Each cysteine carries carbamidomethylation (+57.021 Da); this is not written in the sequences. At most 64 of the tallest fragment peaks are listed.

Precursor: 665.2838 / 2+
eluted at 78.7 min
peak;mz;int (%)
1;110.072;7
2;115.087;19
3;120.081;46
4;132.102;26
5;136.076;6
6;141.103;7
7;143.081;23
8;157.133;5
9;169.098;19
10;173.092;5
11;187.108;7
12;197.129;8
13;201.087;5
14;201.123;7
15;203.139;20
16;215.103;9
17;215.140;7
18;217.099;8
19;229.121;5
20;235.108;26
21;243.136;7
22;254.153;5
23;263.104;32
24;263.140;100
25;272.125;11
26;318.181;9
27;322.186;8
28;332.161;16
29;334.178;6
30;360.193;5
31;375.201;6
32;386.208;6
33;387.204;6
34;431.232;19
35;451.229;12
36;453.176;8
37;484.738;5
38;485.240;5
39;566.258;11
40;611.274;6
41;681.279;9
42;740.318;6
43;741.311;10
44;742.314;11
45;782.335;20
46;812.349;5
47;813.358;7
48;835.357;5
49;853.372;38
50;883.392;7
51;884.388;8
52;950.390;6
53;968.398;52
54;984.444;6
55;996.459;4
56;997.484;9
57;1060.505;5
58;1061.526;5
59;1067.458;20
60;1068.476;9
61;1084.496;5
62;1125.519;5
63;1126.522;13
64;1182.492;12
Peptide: FDVDATDDEFR
Confidence: high, 99%
Competing matches: n/a
Mods: none
Monoisotopic mass: 1328.5521 Da
Cleavages seen: 9 of 10
Neutral mass: 1328.553 Da
Order not shown by the fragments: F10-R11
Peaks accounted for: 322.186 is y2; 451.229 is y3; 566.258 is y4; 681.279 is y5; 782.335 is y6; 853.372 is y7; 968.398 is y8; 1067.458 is y9; 1182.492 is y10; 263.104 is b2; 835.357 is y7-H2O; 950.390 is y8-H2O; 235.108 is a2; 334.178 is a3; 120.081 is immonium F

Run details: The sample analysed here came from Danio rerio. Sample details: material: gut; genotype: wild type. Proteolysis: trypsin. How were the spectra acquired? On Orbitrap Exploris 480, using HCD.